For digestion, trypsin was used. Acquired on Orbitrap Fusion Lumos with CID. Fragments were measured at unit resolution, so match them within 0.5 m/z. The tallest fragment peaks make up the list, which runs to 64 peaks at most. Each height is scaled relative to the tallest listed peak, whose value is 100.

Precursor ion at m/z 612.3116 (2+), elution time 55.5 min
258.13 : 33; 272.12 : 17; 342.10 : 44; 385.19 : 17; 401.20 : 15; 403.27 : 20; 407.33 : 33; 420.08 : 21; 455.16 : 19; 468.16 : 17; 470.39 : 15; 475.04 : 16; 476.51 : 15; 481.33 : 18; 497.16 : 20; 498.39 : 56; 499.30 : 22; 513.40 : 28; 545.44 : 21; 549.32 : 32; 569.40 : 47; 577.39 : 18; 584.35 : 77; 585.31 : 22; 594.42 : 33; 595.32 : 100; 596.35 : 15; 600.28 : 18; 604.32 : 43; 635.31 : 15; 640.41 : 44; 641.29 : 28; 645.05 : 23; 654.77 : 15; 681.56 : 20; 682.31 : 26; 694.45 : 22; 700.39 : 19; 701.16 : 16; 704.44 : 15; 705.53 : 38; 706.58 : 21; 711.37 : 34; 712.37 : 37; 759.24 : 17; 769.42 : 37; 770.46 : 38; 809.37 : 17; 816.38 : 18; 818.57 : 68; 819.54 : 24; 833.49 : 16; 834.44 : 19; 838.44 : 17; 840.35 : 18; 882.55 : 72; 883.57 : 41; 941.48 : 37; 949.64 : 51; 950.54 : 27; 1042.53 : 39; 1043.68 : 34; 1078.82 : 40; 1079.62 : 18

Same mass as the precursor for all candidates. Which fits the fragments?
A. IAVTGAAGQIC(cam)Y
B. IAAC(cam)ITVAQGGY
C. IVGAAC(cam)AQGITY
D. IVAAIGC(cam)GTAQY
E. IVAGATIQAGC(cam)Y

A. Matches (b and y ions) = 11 for A, 2 for B, 3 for C, 2 for D and 7 for E.

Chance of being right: 99%
Ions assigned: 342.10 -> y2, 385.19 -> b4, 455.16 -> y3, 513.40 -> b6, 584.35 -> b7, 585.31 -> b7 13C, 640.41 -> y5, 711.37 -> y6, 769.42 -> b9, 882.55 -> b10, 883.57 -> b10 13C, 1042.53 -> b11